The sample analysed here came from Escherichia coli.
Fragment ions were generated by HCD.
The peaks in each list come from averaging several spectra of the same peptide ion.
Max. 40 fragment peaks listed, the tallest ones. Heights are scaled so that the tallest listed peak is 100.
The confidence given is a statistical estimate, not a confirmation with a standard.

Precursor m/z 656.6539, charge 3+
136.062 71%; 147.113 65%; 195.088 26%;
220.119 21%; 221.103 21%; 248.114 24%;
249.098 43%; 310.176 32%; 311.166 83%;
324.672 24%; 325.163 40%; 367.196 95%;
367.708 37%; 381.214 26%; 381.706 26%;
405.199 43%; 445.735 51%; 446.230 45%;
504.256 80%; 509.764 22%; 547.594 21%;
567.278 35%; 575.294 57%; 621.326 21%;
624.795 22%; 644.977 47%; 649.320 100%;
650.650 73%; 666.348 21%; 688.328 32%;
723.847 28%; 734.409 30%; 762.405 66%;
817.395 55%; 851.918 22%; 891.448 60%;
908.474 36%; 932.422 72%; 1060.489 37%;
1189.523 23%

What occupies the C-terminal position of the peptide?
K (lysine).

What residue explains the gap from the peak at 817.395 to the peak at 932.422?
Subtraction gives 115.027, which matches the residue mass of aspartate (D) (115.027).

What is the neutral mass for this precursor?
1966.940 Da, from (m/z − 1.00728) × 3.

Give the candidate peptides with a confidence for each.
QHRPFLEQDNQAHGYK (99%)

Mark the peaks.
147.113 is y1, 195.088 is HG internal, 248.114 is b2-H2O, 249.098 is b2-NH3, 310.176 is y2, 324.672 is b5-H2O++, 325.163 is b5-NH3++, 367.196 is y3, 381.214 is b6-H2O++, 381.706 is b6-NH3++, 405.199 is b3-NH3, 445.735 is b7-H2O++, 446.230 is b7-NH3++, 504.256 is y4, 509.764 is b8-H2O++, 567.278 is b9-H2O++, 575.294 is y5, 624.795 is b10-NH3++, 649.320 is b5-NH3, 650.650 is prec-H2O+++, 666.348 is b5, 688.328 is b11-H2O++, 723.847 is b12-H2O++, 762.405 is b6-NH3, 817.395 is y7, 851.918 is y14++, 891.448 is b7-NH3, 908.474 is b7, 932.422 is y8, 1060.489 is y9, 1189.523 is y10